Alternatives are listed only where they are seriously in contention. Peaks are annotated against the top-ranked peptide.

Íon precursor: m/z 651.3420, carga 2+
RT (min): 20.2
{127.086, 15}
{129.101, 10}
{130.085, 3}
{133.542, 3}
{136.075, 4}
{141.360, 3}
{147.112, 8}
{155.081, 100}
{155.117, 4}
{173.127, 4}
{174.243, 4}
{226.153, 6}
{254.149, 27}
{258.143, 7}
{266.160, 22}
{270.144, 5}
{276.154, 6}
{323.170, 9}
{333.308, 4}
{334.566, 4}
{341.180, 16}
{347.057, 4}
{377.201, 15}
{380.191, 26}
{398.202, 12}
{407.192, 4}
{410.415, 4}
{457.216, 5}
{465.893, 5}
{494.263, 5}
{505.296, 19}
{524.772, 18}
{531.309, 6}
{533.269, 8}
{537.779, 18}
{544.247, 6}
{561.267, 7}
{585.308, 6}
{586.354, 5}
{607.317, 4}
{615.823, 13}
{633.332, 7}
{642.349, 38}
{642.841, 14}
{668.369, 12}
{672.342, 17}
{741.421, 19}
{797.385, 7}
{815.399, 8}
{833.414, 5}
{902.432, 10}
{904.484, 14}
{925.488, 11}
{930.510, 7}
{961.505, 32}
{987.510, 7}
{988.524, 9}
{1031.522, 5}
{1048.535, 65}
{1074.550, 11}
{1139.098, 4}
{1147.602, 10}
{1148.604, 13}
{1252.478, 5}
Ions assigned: y1 = 147.112; y2 = 276.154; y3 = 377.201; y4 = 505.296; y5 = 642.349; y6 = 741.421; y7 = 904.484; y8 = 961.505; y9 = 1048.535; y9^2+ = 524.772; y10 = 1147.602; b2 = 155.081; b3 = 254.149; b4 = 341.180; b5 = 398.202; b6 = 561.267; b8 = 797.385; b9 = 925.488; y1-H2O = 129.101; y1-NH3 = 130.085; y2-H2O = 258.143; b4-H2O = 323.170; b5-H2O = 380.191; a2 = 127.086; a3 = 226.153; a6 = 533.269; int HK = 266.160; int VSGY = 407.192; int GYVH = 457.216; immonium Y = 136.075; y10 iso1 = 1148.604
Ranked matches:
* [Delta:H(2)C(2)]-AGVSGYVHKTEK (very likely, 85%)
Mods: an acetaldehyde adduct on the N-terminus | Calculated monoisotopic mass: 1300.6776 Da | Intensity explained: 71% | Backbone bonds with an ion: 10 of 11 | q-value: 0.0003 | From protein: Two component transcriptional regulator, LuxR family (Fjoh_1791, A5FJ00) | Residues: 96-107 | Taxon: Flavobacterium johnsoniae | Measured neutral mass: 1300.669 Da | Residues the ladder does not order: A1-G2

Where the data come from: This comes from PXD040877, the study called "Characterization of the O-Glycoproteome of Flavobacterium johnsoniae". The sample comes from Flavobacterium johnsoniae UW101. Sample details: strain: UW101; material: soluble fraction; extract: SDS-PAGE gel bands, trypsin digest. Digest: trypsin. Spectra were acquired on Orbitrap Fusion Lumos.